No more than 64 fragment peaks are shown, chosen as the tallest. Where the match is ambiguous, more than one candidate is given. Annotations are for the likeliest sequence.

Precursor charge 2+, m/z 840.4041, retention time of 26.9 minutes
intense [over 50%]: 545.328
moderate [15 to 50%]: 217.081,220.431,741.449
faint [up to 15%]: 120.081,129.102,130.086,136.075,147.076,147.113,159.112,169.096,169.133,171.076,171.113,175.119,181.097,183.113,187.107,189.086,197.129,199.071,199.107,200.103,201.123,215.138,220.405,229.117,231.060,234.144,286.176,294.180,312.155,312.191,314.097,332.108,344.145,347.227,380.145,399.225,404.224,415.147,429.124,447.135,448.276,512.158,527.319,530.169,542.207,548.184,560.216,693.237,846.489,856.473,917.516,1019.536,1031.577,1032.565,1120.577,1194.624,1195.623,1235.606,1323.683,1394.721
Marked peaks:
147.113	y1
234.144	y2
347.227	y3
448.276	y4
545.328	y5
741.449	y7
856.473	y8
1019.536	y9
1120.577	y10
1235.606	y11
229.117	b2
344.145	b3
560.216	b5
129.102	y1-H2O
130.086	y1-NH3
527.319	y5-H2O
542.207	b5-H2O
201.123	a2
169.133	int. PV-CO
171.113	int. PT-CO
181.097	int. PT-H2O
189.086	int. DT-CO
197.129	int. PV
199.071	int. DT-H2O
199.107	int. PT
215.138	int. TL
217.081	int. DT
231.060	int. DD
294.180	int. PVP
312.155	int. DPV
312.191	int. PTL
314.097	int. DDT-H2O
332.108	int. DDT
380.145	int. DTY
447.135	int. DDTD
136.075	imm. Y
Sequences that fit:
1. IDDTDTYDPVPTLSK - firm
PTMs: none; Formula: C73H114N16O29; Monoisotopic mass: 1678.7938 Da; Source protein: Putative cell division cycle ATPase (PF07_0047, P46468); Location: 1181-1195; Observed mass: 1678.794 Da

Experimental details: This one is from Plasmodium falciparum 3D7. Experimental condition: treatment: Myc-Trap immunoprecipitation; extract: anti-Myc immunoprecipitate eluate. Digestion: trypsin. Run on Q Exactive HF, fragmented with HCD.